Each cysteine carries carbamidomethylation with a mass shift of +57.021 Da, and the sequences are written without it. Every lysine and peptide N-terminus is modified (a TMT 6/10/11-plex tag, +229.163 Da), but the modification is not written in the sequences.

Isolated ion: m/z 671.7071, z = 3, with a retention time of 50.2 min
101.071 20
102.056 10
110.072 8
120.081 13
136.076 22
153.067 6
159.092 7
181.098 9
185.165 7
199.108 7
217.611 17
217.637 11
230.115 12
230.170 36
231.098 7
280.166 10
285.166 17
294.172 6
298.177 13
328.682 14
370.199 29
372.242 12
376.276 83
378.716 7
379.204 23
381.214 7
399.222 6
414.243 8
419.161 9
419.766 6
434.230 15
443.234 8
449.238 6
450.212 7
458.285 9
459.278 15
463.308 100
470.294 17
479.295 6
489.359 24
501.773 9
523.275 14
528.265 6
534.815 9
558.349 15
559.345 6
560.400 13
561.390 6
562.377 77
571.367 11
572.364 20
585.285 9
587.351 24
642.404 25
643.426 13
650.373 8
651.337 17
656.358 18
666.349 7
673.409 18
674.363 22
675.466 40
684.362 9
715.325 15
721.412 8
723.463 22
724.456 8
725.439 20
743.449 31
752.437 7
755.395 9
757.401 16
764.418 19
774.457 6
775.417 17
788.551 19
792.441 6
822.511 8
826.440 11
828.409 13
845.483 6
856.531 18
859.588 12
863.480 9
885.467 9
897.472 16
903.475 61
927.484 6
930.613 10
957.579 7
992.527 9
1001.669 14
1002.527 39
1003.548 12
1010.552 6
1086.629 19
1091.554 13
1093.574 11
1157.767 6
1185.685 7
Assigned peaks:
101.071 immonium Q
102.056 immonium E
110.072 immonium H
153.067 y2-NH3^2
230.170 cleaved tag
450.212 y3
458.285 b2
523.275 y4-CH4SO
571.367 b3
642.404 b4
650.373 precursor-CH4SO^3
715.325 y5
725.439 b5-H2O
743.449 b5
764.418 y6-CH4SO
828.409 y6
856.531 b6
863.480 y7-CH4SO
927.484 y7
957.579 b7
992.527 y8-CH4SO
1086.629 b8
1093.574 y9-CH4SO
1185.685 b9
Proposed peptides:
1) LDLATLTEVLQHQM(ox)R | 0.90
Elemental formula: C84[13C]4H150N23[15N]O27S; Monoisotopic mass: 2012.0928 Da; Error: +3.3 ppm; Explained intensity: 22%; Cleavages seen: 10 of 14; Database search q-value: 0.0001; Taxon: Rattus norvegicus; Measured neutral mass: 2012.099 Da; Residues the ladder does not order: L1-D2, Q11-H12, Q13-R15
Further peaks fit a co-eluting peptide: AASQSTQVPTVTEGVAAALLVSK (4+, m/z 672.39): b2 372.242, y1 376.276, b3 459.278, y2 463.308, y3 562.377, b5 674.363, b6 775.417, b7 903.475, y7 930.613

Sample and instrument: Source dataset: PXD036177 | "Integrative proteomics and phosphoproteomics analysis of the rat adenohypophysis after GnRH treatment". The sample analysed here came from Rattus norvegicus. Sample details: material: adenohypophysis; multiplexed conditions: negative control and GnRH (gonadorelin) treated. The digestion used trypsin. Measured on Q Exactive HF (HCD).